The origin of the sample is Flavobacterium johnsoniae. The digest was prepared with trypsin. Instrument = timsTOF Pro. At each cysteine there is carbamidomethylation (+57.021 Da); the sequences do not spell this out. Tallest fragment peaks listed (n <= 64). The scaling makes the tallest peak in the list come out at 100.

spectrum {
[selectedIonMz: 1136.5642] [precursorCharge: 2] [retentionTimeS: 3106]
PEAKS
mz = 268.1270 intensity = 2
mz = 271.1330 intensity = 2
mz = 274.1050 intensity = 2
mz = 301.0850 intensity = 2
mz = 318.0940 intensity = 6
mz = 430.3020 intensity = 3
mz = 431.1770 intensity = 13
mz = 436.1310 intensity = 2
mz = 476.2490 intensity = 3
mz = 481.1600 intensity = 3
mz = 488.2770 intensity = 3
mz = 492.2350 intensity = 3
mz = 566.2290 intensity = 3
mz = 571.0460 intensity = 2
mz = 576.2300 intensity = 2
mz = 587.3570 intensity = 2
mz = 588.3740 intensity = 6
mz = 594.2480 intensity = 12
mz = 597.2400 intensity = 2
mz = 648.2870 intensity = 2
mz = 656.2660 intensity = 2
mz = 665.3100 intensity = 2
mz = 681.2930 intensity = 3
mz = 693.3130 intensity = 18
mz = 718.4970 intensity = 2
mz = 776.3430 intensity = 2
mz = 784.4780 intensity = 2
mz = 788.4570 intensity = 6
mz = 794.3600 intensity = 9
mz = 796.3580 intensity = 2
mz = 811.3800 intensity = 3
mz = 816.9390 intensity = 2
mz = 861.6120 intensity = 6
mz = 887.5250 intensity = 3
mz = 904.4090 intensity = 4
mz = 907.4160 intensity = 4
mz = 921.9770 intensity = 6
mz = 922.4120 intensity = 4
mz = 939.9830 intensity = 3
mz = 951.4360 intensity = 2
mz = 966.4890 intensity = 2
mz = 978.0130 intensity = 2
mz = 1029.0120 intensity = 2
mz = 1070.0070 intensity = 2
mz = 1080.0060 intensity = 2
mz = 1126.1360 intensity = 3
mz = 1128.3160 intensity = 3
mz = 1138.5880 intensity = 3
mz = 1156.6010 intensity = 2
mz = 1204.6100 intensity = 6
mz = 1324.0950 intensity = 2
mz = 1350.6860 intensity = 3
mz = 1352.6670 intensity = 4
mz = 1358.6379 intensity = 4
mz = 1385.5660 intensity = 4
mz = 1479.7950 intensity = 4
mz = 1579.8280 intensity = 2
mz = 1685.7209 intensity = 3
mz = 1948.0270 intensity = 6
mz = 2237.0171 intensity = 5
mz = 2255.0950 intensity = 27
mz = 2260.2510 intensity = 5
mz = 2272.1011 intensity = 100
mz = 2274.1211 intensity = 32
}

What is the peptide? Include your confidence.
DSDLYVTQFDNSVAESAGLLK
Conf.: high, 90%
Close rivals: none close

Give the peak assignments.
318.0940 is b3 | 430.3020 is y4 | 431.1770 is b4 | 476.2490 is internal VTQF | 576.2300 is b5-H2O | 588.3740 is y6 | 594.2480 is b5 | 693.3130 is b6 | 776.3430 is b7-H2O | 788.4570 is y8 | 794.3600 is b7 | 887.5250 is y9 | 904.4090 is b8-H2O | 922.4120 is b8 | 978.0130 is y18 2+ | 1350.6860 is y13 | 1385.5660 is b12 | 2272.1011 is precursor